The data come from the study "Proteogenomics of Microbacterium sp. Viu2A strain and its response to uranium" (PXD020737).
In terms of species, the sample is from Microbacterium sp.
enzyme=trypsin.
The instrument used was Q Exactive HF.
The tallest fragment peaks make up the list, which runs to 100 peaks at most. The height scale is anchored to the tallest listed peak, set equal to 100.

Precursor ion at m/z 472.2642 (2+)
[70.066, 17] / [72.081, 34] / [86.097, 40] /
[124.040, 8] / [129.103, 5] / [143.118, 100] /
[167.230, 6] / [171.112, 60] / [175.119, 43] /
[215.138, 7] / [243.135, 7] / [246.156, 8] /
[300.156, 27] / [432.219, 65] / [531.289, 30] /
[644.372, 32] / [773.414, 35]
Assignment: AVELVGAER
Estimated probability: 99%
Modified residues: none | Formula: C40H70N12O14 | Calculated monoisotopic mass: 942.5134 Da | Precursor mass error: +0.4 ppm | Intensity explained: 92% | Backbone bonds with an ion: 5 of 8 | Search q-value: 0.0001 | Measured neutral mass: 942.514 Da | Residues whose order the peaks leave open: A1-V2, G6-E8
Interpreted peaks:
72.081 V immonium
86.097 L/I immonium
143.118 a2
171.112 b2
175.119 y1
215.138 int EL-CO
243.135 int EL
300.156 b3
432.219 y4
531.289 y5
644.372 y6
773.414 y7